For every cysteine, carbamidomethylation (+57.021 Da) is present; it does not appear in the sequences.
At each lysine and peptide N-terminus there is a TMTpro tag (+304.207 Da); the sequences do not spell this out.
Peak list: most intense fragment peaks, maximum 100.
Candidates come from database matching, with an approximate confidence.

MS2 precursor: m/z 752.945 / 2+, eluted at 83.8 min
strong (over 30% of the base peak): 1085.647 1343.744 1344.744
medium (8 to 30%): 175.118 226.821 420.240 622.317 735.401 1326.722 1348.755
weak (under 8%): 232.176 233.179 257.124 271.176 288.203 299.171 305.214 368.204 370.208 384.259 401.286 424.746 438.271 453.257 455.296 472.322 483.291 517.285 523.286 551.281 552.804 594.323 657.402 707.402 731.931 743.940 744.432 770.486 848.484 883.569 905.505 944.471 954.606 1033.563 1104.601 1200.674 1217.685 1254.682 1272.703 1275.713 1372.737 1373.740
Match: DMALIGQALIR
How sure: very high
Formula: C60[13C]7H118N16[15N]2O18S
Calculated monoisotopic mass: 1503.8768 Da
Share of listed intensity explained: 41%
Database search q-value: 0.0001
Residues the ladder does not order: none
Ions assigned: 175.118 (y1+), 257.124 (internal GQA), 271.176 (y2-NH3+), 288.203 (y2+), 299.171 (internal IGQ), 305.214 (cleaved tag), 370.208 (internal IGQA), 384.259 (y3-NH3+), 401.286 (y3+), 420.240 (b1+), 455.296 (y4-NH3+), 472.322 (y4+), 523.286 (a2+), 551.281 (b2+), 594.323 (a3+), 622.317 (b3+), 657.402 (y6+), 707.402 (a4+), 735.401 (b4+), 743.940 (prec-H2O++), 744.432 (prec-NH3++), 770.486 (y7+), 848.484 (b5+), 883.569 (y8+), 905.505 (b6+), 954.606 (y9+), 1033.563 (b7+), 1085.647 (y10+), 1104.601 (b8+), 1217.685 (b9+)

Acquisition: Proteins were proteolysed with trypsin. Instrument = Orbitrap Fusion Lumos.